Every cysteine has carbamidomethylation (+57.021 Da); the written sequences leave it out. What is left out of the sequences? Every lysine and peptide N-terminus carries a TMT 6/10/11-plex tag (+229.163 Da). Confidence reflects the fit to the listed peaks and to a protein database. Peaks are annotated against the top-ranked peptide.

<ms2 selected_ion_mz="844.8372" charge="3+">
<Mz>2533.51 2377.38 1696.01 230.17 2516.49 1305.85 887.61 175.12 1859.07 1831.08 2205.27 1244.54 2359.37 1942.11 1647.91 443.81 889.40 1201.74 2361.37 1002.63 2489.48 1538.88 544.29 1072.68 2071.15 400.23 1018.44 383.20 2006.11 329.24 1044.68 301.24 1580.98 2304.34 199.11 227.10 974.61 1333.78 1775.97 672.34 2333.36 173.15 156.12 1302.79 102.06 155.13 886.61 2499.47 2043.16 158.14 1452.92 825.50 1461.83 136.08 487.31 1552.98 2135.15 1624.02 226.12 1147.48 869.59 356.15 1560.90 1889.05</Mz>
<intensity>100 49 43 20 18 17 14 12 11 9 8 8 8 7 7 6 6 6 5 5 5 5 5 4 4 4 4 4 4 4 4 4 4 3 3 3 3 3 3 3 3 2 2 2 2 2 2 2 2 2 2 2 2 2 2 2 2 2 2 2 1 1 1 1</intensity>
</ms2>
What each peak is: y1 +R 175.12; y5 886.61; y5²⁺ 443.81; b1 +V 329.24; b5²⁺ 487.31; b6 +V 1072.68; y5-NH3 869.59; a1 301.24; a6 1044.68; imm E 102.06; intact tag 230.17
Putative peptide: VGKETVQTTEDQILKR [fairly high]
Modifications: only the fixed ones
Formula: C102[13C]12H197N26[15N]3O34
Monoisotopic mass: 2531.4891 Da
Explained intensity: 13%
From protein: Vinculin (VCL, P18206)
Protein's organism: Homo sapiens
Neutral mass: 2531.490 Da

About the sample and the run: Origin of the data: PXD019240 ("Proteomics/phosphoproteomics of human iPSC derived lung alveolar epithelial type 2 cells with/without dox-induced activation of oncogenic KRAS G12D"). Taxonomy: Homo sapiens. Experimental condition: strain: iPSC line with NKX2-1 GFP and SFTPC tdTomato reporters; material: iPSC-derived alveolar epithelial type 2 cells; genotype: doxycycline-inducible KRAS G12D in AAVS1; extract: whole proteome; tmt mix: doxycycline vs vehicle. Protein digestion was performed with trypsin. Mass spectrometer used: Q Exactive HF-X. The peak lists were processed by MaxQuant, which moves fragments of known charge to their 1+ m/z.